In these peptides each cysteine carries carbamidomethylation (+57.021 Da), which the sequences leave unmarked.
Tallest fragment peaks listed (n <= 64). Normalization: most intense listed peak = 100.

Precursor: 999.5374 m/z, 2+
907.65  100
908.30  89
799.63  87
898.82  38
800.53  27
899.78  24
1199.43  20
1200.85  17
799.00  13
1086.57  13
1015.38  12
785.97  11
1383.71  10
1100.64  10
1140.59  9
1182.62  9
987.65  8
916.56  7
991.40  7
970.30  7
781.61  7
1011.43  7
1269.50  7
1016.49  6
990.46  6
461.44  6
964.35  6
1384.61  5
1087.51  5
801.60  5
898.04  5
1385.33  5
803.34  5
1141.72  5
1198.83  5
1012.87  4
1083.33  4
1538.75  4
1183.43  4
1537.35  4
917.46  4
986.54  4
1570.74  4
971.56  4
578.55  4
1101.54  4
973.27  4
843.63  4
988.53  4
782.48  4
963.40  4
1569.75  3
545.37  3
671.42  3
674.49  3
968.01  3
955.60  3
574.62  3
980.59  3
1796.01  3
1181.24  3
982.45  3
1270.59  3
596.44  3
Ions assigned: y7+ at 799.63 | y7+ iso1 at 800.53 | y8+ at 898.82 | y8+ iso1 at 899.78 | y15++ at 907.65 | b8-NH3+ at 970.30 | b8+ at 987.65 | b8+ iso1 at 988.53 | precursor-H2O++ at 990.46 | y9+ at 1011.43 | b9-NH3+ at 1083.33 | b9+ at 1100.64 | b9+ iso1 at 1101.54 | y10+ at 1140.59 | y10+ iso1 at 1141.72 | b10-NH3+ at 1182.62 | b10-NH3+ iso1 at 1183.43 | b10+ at 1199.43 | y12+ at 1383.71 | y12+ iso1 at 1384.61 | y13+ at 1569.75 | y13+ iso1 at 1570.74 | y15-H2O+ at 1796.01
Ranking:
#1 ALPFWNEEIVPQIKEGK (99%)
Modified residues: none | Monoisotopic mass: 1997.0622 Da | Precursor error: -1.0 ppm | Share of listed intensity explained: 56% | Bonds covered: 7 of 16 | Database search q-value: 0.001 | Source protein: Phosphoglycerate mutase 1 (Pgam1, Q9DBJ1) | Stretches of unproven order: A1-L2, P3-F4, N6-E7, P11-K17

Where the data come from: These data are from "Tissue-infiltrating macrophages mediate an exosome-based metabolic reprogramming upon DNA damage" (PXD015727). The sample analysed here came from Mus musculus. Conditions of this sample: run type: fraction series; material: bone marrow-derived macrophage conditioned medium; medium: serum-free medium; time: 24 hours culture; extract: SDS-PAGE gel slices, in-gel trypsin digest. Proteolytic enzyme: trypsin. The peptides were measured on LTQ Orbitrap. MS2 resolution: low (0.5 m/z tolerance).